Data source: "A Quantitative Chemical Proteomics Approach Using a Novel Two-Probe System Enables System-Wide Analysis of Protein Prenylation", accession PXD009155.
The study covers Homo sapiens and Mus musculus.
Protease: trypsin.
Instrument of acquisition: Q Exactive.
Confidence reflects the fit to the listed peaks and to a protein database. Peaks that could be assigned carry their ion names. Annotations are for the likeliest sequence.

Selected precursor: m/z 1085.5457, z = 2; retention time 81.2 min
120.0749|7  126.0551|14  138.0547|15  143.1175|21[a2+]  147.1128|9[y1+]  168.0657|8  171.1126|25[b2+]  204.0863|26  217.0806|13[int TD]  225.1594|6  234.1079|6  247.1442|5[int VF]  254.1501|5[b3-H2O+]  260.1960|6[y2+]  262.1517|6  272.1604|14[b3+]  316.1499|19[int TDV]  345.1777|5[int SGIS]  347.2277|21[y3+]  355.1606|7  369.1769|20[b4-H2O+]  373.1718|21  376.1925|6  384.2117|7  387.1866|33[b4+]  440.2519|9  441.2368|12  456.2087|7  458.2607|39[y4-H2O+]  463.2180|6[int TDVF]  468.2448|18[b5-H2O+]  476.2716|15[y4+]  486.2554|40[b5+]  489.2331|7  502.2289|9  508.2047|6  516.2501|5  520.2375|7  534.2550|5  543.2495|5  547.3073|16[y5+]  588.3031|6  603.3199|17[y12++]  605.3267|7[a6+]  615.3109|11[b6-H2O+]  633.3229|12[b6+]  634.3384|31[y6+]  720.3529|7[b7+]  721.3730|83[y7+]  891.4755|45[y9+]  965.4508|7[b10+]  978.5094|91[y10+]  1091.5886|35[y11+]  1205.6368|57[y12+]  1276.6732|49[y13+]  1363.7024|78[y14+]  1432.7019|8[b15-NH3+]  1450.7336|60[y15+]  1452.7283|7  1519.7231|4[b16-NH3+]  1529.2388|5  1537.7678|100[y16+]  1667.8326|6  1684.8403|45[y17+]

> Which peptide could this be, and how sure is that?
GITDVFSSSANLSGISSAESLK
How sure: 99%